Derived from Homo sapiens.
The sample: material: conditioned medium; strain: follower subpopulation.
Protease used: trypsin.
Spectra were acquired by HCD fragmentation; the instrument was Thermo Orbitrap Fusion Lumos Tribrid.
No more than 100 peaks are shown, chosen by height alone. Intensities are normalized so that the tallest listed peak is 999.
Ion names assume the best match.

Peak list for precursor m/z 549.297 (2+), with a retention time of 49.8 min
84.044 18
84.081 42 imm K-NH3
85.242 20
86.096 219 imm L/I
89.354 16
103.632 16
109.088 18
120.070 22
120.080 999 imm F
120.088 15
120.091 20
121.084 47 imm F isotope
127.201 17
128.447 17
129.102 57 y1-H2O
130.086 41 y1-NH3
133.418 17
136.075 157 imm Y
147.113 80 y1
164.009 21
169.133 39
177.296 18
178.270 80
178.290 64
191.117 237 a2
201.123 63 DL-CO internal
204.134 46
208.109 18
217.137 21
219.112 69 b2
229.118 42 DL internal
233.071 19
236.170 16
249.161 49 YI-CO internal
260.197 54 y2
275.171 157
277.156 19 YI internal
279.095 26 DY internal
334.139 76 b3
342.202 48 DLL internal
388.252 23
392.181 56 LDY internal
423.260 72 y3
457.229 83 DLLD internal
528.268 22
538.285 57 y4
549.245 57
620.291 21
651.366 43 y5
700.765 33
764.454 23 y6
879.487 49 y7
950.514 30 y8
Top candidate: FADLLDYIK (confidence 99%)
Elemental formula: C53H80N10O15
Calculated monoisotopic mass: 1096.5805 Da
Share of listed intensity explained: 76%
Cleavages seen: 8 of 8
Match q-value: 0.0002
Peptide ends: one end was not made by the enzyme